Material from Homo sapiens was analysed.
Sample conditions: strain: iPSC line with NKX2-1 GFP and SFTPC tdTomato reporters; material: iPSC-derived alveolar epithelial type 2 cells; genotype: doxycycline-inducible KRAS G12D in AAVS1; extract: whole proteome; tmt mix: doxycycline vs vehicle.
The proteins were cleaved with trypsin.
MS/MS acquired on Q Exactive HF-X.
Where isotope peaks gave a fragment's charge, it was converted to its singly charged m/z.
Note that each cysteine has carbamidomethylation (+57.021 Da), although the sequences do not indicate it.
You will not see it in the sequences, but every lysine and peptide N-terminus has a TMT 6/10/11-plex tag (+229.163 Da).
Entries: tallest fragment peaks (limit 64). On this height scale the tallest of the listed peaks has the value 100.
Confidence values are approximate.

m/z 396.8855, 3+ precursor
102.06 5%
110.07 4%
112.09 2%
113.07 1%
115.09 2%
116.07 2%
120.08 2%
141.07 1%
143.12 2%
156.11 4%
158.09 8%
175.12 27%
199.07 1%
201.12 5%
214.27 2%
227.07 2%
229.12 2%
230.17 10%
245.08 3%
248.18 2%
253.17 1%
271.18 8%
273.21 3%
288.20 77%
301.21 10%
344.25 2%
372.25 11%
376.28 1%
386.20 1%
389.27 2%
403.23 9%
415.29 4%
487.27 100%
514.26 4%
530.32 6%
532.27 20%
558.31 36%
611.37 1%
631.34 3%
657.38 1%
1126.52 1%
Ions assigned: b3 = 487.27; y2 = 288.20; b4 = 558.31; y1 = 175.12; y4 = 532.27; b2 = 372.25; tag ion = 230.17; b1 = 301.21; y3 = 403.23; y2-NH3 = 271.18; y1-NH3 = 158.09; a4 = 530.32; internal VE-CO = 201.12; immonium E = 102.06; y4-H2O = 514.26; a1 = 273.21; internal ED = 245.08; y5 = 631.34; a2 = 344.25; immonium R-NH3 = 112.09; internal ED-H2O = 227.07; internal VE = 229.12; b5 = 657.38; y3-NH3 = 386.20
Candidate sequences:
#1 AADAVEDLR (99%)
Formula: C47[13C]4H86N13[15N]O18
Cleavages seen: 8 of 8
Source protein: Protein kinase C and casein kinase substrate in neurons protein 2 (PACSIN2, Q9UNF0)
Taxon: Homo sapiens